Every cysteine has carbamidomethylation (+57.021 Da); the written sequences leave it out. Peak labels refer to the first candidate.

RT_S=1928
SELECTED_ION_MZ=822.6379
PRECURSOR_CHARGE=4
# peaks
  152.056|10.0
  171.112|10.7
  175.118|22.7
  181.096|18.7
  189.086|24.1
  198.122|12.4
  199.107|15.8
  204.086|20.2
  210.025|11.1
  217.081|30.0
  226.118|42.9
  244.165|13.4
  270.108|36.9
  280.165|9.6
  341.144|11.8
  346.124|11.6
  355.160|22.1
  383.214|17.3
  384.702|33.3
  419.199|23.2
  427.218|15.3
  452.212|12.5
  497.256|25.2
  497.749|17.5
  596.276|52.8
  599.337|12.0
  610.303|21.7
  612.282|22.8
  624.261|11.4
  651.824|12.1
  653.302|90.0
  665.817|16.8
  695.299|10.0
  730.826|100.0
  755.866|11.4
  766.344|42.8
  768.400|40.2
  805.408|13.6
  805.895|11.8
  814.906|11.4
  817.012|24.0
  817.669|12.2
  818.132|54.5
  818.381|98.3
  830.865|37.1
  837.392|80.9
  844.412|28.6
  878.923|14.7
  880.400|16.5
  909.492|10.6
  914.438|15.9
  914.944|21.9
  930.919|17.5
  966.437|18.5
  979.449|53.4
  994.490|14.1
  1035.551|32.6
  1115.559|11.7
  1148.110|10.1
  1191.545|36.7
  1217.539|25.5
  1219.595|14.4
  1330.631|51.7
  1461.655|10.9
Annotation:
* 175.118 = y1+
* 383.214 = y3+
* 497.256 = y4+
* 612.282 = y5+
* 837.392 = y7+
* 419.199 = y7++
* 966.437 = y8+
* 1191.545 = y10+
* 596.276 = y10++
* 730.826 = y13++
* 766.344 = y14++
* 830.865 = y15++
* 880.400 = y16++
* 930.919 = y17++
* 979.449 = y18++
* 653.302 = y18+++
* 217.081 = b2+
* 346.124 = b3+
* 1217.539 = b11+
* 1330.631 = b12+
* 665.817 = b12++
* 878.923 = b16++
* 914.438 = b17++
* 755.866 = b14-H2O++
* 805.895 = b15-NH3++
* 189.086 = a2+
* 818.132 = prec-H2O++++
* 818.381 = prec-NH3++++
* 171.112 = int. PT-CO
* 181.096 = int. PT-H2O
* 198.122 = int. PQ-CO
* 199.107 = int. PT
* 226.118 = int. PQ
* 270.108 = int. PGD
* 341.144 = int. DPQ
* 355.160 = int. PQE
* 427.218 = int. DLPT
* 452.212 = int. PQEP
* 624.261 = int. PGDPQE
* 695.299 = int. PQEPQN(deam)
* 914.944 = b17++ M+1
Sequences that fit:
  SEEEGSLKLEDLPTVEAPGDPQEPQN(deam)NAHR, 0.90
  SEEEGSLKLEDLPTVEAPGDPQEPQNN(deam)AHR, 0.10
The peaks do not settle the modification site.
PTMs: deamidation on N26; Share of listed intensity explained: 76%; Backbone bonds with an ion: 16 of 29

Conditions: For digestion, trypsin was used. Fragmentation = HCD.